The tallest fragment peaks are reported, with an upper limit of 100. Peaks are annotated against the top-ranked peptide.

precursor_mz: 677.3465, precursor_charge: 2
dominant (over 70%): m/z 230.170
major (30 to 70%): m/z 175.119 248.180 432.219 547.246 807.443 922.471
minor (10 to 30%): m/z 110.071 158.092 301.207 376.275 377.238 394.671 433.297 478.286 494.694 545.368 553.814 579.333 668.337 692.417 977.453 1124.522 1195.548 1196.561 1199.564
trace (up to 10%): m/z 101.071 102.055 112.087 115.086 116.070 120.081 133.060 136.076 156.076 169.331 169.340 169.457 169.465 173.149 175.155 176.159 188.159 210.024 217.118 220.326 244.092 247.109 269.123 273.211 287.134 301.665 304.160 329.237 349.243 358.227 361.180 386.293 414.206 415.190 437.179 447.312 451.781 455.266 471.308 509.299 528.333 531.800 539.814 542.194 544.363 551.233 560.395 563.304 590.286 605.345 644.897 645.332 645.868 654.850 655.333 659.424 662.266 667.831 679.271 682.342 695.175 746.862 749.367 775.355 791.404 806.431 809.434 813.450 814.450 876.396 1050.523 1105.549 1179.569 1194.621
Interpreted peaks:
  101.071 imm Q
  102.055 imm E
  112.087 imm R-NH3
  120.081 imm F
  158.092 y1-NH3
  175.119 y1
  230.170 cleaved tag
  244.092 DQ internal
  287.134 y2-NH3
  304.160 y2
  349.243 a1
  377.238 b1
  414.206 y3-H2O
  415.190 y3-NH3
  432.219 y3
  478.286 b2
  547.246 y4
  579.333 b3
  662.266 y5
  668.337 precursor-H2O 2+
  692.417 b4
  775.355 y6
  807.443 b5
  876.396 y7
  922.471 b6
  977.453 y8
  1050.523 b7
  1179.569 b8
Top hit: [+229.1629]-FTTLDDQER - near certain, 99%
Mods: a TMT 6/10/11-plex tag on the N-terminus | Elemental formula: C55[13C]4H93N14[15N]O21 | Calculated monoisotopic mass: 1352.6775 Da | Precursor mass error: +0.7 ppm | Matched intensity: 51% | Backbone bonds with an ion: 8 of 8 | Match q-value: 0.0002 | Source protein: Phenylalanine--tRNA ligase beta subunit (pheT, A0ABX6NKZ4) | Residues: 293-301 | Protein's organism: Oceanidesulfovibrio marinus | Observed mass: 1352.678 Da | Order taken from the database: none

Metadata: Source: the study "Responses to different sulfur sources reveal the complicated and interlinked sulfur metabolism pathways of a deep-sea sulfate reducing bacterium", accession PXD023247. The material is from Oceanidesulfovibrio marinus. Conditions of this sample: run type: fraction series; strain: CS1; material: cells. Protease used: trypsin. Which instrument and fragmentation? Q Exactive Plus and HCD.